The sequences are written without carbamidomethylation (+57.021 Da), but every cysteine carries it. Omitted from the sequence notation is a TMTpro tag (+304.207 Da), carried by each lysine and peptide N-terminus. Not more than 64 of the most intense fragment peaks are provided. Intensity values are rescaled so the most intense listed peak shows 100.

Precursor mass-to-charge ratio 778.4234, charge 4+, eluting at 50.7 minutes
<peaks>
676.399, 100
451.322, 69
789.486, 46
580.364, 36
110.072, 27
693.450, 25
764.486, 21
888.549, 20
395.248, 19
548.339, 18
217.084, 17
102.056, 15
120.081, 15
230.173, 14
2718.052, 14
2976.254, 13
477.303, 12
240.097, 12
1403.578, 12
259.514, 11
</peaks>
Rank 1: TAAQIVSEQQLELMQDQEALEK
Estimated probability: 90%
Molecular formula: C121[13C]14H226N30[15N]4O46S | Mass error: +5.9 ppm | Bonds covered: 9 of 21 | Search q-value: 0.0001 | Species: Mus musculus
Marked peaks:
- b4, 676.40
- y1, 451.32
- b5, 789.49
- y2, 580.36
- y3, 693.45
- y4, 764.49
- b6, 888.55
- b3, 548.34
- int SE, 217.08
- imm(E), 102.06
- b2, 477.30

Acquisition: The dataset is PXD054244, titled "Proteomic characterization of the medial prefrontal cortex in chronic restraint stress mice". The material is from Mus musculus. Experimental condition: material: medial prefrontal cortex. The proteins underwent trypsin digestion. The experiment used Orbitrap Fusion Lumos as its mass spectrometer.